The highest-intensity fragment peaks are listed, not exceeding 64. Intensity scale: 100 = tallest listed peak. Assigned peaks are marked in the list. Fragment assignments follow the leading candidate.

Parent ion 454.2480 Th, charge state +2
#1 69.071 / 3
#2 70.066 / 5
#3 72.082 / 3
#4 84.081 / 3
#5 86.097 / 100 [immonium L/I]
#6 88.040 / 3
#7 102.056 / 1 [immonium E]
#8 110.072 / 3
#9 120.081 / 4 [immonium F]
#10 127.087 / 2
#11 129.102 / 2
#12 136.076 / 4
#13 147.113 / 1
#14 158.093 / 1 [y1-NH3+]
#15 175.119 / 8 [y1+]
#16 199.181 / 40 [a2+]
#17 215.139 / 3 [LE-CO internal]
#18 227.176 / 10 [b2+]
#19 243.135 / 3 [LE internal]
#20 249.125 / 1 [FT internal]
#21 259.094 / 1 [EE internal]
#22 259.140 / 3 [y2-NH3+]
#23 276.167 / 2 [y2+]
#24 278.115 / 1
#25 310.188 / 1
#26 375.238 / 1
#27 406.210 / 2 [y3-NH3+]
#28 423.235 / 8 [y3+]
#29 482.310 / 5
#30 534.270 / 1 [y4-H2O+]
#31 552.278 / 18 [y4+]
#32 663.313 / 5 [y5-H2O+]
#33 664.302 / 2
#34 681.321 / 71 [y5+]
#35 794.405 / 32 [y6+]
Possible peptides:
#1 ILEEFTR	secure
Formula: C41H66N10O13 | Calculated mass: 906.4811 Da | Precursor error: +0.4 ppm | Intensity explained: 89% | Bonds covered: 6 of 6 | Observed mass: 906.481 Da | Residues the ladder does not order: none

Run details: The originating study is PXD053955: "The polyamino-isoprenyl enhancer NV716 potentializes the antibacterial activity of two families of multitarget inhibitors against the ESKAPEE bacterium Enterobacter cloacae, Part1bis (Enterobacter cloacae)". Sample organism: Enterobacter cloacae. Sample conditions: strain: ATCC 23355; material: cell lysate; extract: streptavidin enrichment of click-labelled proteins. Proteins were proteolysed with trypsin. Run on Q Exactive Plus. Fragments with a clear isotope pattern were recalculated as singly charged ions.